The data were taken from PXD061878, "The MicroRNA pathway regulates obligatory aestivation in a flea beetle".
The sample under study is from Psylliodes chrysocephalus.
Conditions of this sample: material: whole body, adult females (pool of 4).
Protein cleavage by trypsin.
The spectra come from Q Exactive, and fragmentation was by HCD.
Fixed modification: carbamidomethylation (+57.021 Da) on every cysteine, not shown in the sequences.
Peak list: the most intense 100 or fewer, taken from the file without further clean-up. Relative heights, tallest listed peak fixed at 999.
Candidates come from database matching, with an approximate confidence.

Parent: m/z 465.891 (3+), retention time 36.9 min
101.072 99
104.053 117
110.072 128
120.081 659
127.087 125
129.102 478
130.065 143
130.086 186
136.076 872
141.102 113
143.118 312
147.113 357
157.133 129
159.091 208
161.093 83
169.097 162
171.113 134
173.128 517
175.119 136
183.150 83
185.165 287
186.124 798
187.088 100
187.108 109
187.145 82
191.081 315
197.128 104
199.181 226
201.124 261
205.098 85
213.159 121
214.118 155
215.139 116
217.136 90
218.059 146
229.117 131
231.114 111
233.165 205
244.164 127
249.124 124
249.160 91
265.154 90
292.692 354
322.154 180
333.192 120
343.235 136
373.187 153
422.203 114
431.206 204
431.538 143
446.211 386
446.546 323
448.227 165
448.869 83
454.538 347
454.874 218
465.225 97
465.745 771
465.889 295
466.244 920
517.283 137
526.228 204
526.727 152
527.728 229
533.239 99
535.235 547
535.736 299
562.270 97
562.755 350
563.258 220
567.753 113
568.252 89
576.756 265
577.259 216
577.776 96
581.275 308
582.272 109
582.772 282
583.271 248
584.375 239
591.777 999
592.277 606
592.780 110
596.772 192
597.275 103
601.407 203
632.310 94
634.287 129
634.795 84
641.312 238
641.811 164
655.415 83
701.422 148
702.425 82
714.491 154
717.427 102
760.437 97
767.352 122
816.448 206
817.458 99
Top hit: unknown